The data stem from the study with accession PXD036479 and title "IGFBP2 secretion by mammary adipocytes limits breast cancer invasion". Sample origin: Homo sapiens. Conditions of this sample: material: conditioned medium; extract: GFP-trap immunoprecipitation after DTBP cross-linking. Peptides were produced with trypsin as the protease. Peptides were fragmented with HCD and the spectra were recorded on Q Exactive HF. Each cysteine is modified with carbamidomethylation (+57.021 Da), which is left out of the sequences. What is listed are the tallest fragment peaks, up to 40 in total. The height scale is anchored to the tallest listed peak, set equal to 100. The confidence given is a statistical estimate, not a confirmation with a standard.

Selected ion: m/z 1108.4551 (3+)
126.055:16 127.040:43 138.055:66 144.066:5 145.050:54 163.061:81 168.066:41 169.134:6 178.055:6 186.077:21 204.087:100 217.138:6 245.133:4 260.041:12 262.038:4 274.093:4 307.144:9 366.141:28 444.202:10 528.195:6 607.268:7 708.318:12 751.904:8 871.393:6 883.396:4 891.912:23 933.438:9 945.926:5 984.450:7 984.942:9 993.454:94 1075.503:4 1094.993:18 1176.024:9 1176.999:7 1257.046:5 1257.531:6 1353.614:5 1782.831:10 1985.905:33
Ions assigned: 138.055 [ox HexNAc fragment], 144.066 [ox HexNAc fragment], 168.066 [ox HexNAc-2H2O], 186.077 [ox HexNAc-H2O], 204.087 [ox HexNAc], 217.138 [a2], 245.133 [b2], 307.144 [y2], 366.141 [ox HexHexNAc], 444.202 [y3], 528.195 [ox Hex2HexNAc], 607.268 [y4], 708.318 [y5], 891.912 [Y0^2], 993.454 [Y1^2], 1075.503 [b10], 1094.993 [Y2^2], 1176.024 [Y3^2], 1257.046 [Y4^2], 1782.831 [Y0], 1985.905 [Y1]
First choice: LMSTEASQNITYHCK plus an N-glycan near 1541 Da; its composition is open 90%
Observed mass: 3322.343 Da